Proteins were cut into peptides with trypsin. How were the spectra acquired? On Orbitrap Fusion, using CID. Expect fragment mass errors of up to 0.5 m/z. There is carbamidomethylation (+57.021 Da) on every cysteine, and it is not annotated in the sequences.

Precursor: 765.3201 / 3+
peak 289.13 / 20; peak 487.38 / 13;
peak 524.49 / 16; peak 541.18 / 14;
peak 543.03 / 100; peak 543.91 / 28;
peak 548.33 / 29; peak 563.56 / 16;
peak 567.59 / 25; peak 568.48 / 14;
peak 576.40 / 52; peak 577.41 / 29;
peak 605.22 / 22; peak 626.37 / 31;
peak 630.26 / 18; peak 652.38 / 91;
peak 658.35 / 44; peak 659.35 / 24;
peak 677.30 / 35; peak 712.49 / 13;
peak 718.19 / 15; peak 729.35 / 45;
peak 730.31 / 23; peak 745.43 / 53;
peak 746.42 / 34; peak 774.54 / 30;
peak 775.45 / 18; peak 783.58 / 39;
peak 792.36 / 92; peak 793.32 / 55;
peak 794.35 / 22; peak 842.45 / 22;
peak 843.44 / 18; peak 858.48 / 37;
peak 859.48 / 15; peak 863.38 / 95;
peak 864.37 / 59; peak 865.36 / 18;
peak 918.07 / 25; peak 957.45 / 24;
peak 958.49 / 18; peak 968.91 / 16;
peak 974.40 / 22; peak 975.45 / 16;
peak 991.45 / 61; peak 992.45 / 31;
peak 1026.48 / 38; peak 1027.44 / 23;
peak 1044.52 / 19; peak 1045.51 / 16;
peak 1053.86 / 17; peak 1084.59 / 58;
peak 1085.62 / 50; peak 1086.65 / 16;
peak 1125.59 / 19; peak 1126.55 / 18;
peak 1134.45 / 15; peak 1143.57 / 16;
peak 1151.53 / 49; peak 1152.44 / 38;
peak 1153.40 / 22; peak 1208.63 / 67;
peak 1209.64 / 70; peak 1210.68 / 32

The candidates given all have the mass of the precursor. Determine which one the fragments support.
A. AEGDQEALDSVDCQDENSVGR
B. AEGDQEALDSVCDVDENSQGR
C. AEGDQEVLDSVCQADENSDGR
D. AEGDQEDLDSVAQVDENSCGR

It is C, AEGDQEVLDSVCQADENSDGR. The b and y ion matches total 1 for A, 1 for B, 14 for C and 5 for D.

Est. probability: 0.99
Matched peaks: y5+ (548.33), y10++ (576.40), b6+ (630.26), b12++ (652.38), y6+ (677.30), b7+ (729.35), b7+ isotope (730.31), y14++ (783.58), y7+ (792.36), y7+ isotope (793.32), b8+ (842.45), y8+ (863.38), y8+ isotope (864.37), b9+ (957.45), b9+ isotope (958.49), b18++ or y9-NH3+ (974.40), y9+ (991.45), y9+ isotope (992.45), b10+ (1044.52), b10+ isotope (1045.51), b11-H2O+ (1125.59), y10-NH3+ (1134.45), b11+ (1143.57), y10+ (1151.53), y10+ isotope (1152.44)